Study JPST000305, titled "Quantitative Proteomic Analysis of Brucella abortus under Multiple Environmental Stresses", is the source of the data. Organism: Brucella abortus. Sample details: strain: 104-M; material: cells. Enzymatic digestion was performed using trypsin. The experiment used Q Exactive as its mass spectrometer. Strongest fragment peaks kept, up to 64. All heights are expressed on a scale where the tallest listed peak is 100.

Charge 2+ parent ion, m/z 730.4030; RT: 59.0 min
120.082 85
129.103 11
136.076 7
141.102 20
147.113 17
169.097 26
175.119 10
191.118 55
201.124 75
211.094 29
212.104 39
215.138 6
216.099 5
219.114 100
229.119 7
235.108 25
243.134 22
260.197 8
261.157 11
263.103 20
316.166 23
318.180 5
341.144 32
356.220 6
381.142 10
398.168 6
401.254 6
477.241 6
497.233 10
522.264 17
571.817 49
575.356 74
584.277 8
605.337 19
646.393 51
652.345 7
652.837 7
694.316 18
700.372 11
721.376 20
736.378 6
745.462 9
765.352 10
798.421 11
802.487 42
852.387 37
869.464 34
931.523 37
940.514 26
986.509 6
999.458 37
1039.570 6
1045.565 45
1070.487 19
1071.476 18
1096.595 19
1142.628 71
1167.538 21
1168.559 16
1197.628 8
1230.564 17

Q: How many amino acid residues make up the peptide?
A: It has 14 residues.

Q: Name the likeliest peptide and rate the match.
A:
- AFVPNEGVAPAFLK - 0.99

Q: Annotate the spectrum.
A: 147.113: y1; 260.197: y2; 575.356: y5; 646.393: y6; 745.462: y7; 802.487: y8; 931.523: y9; 1045.565: y10; 1142.628: y11; 571.817: y11^2; 219.114: b2; 318.180: b3; 129.103: y1-H2O; 191.118: a2; 141.102: int(AP-CO); 169.097: int(AP); 212.104: int(PN); 316.166: int(PAF); 341.144: int(PNE); 398.168: int(PNEG); 497.233: int(PNEGV); 120.082: immonium F
Apparently also in the isolation window: SGFPAFSAGDFAER (2+), giving 175.119: y1; 522.264: y4; 694.316: b7; 765.352: y7; 852.387: y8; 999.458: y9; 1070.487: y10; 1167.538: y11